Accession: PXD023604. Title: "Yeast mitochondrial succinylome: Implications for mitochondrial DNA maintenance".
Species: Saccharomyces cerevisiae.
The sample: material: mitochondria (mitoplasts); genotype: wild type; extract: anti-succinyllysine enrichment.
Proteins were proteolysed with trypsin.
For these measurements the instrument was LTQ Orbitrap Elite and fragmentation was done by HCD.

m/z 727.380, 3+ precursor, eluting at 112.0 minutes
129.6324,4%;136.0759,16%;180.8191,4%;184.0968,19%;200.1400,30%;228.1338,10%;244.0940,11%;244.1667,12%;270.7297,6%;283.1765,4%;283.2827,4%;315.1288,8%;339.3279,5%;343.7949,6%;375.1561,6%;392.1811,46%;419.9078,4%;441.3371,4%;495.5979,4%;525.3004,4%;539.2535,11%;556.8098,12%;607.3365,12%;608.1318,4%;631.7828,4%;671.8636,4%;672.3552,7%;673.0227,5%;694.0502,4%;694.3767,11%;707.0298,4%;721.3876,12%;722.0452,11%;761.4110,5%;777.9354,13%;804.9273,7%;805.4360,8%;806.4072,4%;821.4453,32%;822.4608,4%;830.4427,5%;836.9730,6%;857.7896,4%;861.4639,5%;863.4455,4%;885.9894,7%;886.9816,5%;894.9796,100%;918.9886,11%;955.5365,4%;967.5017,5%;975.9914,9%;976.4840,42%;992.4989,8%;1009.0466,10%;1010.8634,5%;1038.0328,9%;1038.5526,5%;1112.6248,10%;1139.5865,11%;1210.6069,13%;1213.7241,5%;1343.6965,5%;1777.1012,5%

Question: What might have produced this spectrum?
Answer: YK(succ)FSLVETPGKNEAEIVR, probability 0.99

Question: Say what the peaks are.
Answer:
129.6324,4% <unknown>;136.0759,16% <imm Y>;180.8191,4% <unknown>;184.0968,19% <unknown>;200.1400,30% <unknown>;228.1338,10% <unknown>;244.0940,11% <internal-NE>;244.1667,12% <unknown>;270.7297,6% <unknown>;283.1765,4% <internal-PGK>;283.2827,4% <unknown>;315.1288,8% <unknown>;339.3279,5% <unknown>;343.7949,6% <unknown>;375.1561,6% <b2-NH3>;392.1811,46% <b2>;419.9078,4% <unknown>;441.3371,4% <unknown>;495.5979,4% <unknown>;525.3004,4% <unknown>;539.2535,11% <b3>;556.8098,12% <y10++>;607.3365,12% <y11++>;608.1318,4% <unknown>;631.7828,4% <unknown>;671.8636,4% <y12++>;672.3552,7% <unknown>;673.0227,5% <unknown>;694.0502,4% <unknown>;694.3767,11% <unknown>;707.0298,4% <unknown>;721.3876,12% <y13++>;722.0452,11% <unknown>;761.4110,5% <unknown>;777.9354,13% <y14++>;804.9273,7% <unknown>;805.4360,8% <unknown>;806.4072,4% <unknown>;821.4453,32% <y15++>;822.4608,4% <unknown>;830.4427,5% <y7>;836.9730,6% <unknown>;857.7896,4% <unknown>;861.4639,5% <unknown>;863.4455,4% <unknown>;885.9894,7% <y16-H2O++>;886.9816,5% <unknown>;894.9796,100% <y16++>;918.9886,11% <unknown>;955.5365,4% <unknown>;967.5017,5% <b7>;975.9914,9% <unknown>;976.4840,42% <unknown>;992.4989,8% <unknown>;1009.0466,10% <y17++>;1010.8634,5% <unknown>;1038.0328,9% <unknown>;1038.5526,5% <unknown>;1112.6248,10% <y10>;1139.5865,11% <unknown>;1210.6069,13% <unknown>;1213.7241,5% <unknown>;1343.6965,5% <unknown>;1777.1012,5% <unknown>

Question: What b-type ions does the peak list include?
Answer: b2, b3 and b7.

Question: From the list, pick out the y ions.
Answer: y7, y10, y11, y12, y13, y14, y15, y16 and y17.